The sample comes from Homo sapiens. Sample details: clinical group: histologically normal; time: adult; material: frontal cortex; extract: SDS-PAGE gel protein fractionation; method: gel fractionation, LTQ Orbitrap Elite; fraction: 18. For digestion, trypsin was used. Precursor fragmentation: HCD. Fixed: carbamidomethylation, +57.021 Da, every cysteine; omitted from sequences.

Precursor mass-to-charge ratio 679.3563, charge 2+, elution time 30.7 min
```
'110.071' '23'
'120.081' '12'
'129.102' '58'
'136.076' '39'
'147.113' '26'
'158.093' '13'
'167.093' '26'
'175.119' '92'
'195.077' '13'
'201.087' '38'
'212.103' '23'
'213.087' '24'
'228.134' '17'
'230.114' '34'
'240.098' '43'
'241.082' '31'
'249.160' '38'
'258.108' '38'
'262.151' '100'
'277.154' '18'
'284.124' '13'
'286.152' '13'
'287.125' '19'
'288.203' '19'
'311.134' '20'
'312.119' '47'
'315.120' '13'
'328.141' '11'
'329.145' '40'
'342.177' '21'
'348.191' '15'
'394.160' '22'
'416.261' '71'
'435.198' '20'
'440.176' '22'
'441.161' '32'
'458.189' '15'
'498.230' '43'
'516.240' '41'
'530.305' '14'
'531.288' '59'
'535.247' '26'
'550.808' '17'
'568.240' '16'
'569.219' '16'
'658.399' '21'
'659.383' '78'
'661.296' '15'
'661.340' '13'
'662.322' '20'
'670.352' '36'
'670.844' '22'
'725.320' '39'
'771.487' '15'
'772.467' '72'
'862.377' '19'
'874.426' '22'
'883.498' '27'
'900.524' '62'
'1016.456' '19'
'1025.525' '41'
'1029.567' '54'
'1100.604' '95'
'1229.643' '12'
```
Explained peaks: 175.119 [y1 +R]; 288.203 [y2 +I]; 416.261 [y3 +Q]; 531.288 [y4 +N[+0.9840]]; 659.383 [y5 +K]; 772.467 [y6 +L]; 900.524 [y7 +Q]; 1029.567 [y8 +E]; 1100.604 [y9 +A]; 550.808 [y9 2+]; 1229.643 [y10 +E]; 258.108 [b2 +QE]; 329.145 [b3 +A]; 458.189 [b4 +E]; 158.093 [y1-NH3]; 883.498 [y7-NH3]; 240.098 [b2-H2O]; 241.082 [b2-NH3]; 311.134 [b3-H2O]; 312.119 [b3-NH3]; 440.176 [b4-H2O]; 441.161 [b4-NH3]; 568.240 [b5-H2O]; 569.219 [b5-NH3]; 230.114 [a2]; 670.352 [precursor-H2O 2+]; 670.844 [precursor-NH3 2+]; 201.087 [internal EA]
Assignment: QEAEQLKN[+0.9840]QIR (probable); alternatively QEAEQLKNQ[+0.9840]IR (unlikely)
Same sequence; the site is what is uncertain.
Molecular formula: C56H96N18O21 | Calculated mass: 1356.6997 Da | Protein's organism: Homo sapiens